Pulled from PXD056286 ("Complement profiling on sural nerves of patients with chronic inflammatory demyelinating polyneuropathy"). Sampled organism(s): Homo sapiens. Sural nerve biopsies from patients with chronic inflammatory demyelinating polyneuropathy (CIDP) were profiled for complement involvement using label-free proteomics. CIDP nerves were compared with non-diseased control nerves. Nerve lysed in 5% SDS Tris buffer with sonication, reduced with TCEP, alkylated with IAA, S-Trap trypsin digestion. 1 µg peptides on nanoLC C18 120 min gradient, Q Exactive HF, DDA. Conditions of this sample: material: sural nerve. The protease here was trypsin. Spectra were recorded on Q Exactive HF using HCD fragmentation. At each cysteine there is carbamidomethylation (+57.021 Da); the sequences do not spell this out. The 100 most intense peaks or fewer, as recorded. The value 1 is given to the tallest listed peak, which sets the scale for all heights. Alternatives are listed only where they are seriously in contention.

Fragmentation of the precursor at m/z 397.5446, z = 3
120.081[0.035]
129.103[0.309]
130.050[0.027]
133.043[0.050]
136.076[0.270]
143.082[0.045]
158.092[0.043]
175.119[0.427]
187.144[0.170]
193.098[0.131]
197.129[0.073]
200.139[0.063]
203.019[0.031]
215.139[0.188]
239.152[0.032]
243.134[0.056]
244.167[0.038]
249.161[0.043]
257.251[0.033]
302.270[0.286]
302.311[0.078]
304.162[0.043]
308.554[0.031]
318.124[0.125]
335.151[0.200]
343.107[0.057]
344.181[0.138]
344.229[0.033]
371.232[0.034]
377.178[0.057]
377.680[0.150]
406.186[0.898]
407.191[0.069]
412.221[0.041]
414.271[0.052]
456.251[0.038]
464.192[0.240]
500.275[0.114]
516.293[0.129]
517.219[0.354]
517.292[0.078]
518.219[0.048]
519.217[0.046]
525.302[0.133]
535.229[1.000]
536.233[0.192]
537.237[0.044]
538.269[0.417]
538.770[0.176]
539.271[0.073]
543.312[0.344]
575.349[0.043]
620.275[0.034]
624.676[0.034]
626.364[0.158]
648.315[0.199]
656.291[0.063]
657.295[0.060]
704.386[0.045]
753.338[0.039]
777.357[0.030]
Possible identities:
#1 AKTLEIEACR | 99%
Calculated monoisotopic mass: 1189.6125 Da
Precursor error: -0.5 ppm
Explained intensity: 58%
From protein: Neurofilament light polypeptide (NEFL, P07196)
Organism: Homo sapiens
Order taken from the database: A1-K2, T3-L4
Marked peaks:
133.043,imm(C(cam))
158.092,y1-NH3
175.119,y1
187.144,int(TL-CO)
197.129,int(TL-H2O)
200.139,b2
215.139,int(TL)
243.134,int(LE)
318.124,y2-NH3
335.151,y2
344.181,int(TLE)
406.186,y3
407.191,y3 13C
414.271,b4
517.219,y4-H2O
518.219,y4-H2O 13C
525.302,b5-H2O
535.229,y4
536.233,y4 13C
537.237,y4 13C2
543.312,b5
648.315,y5
777.357,y6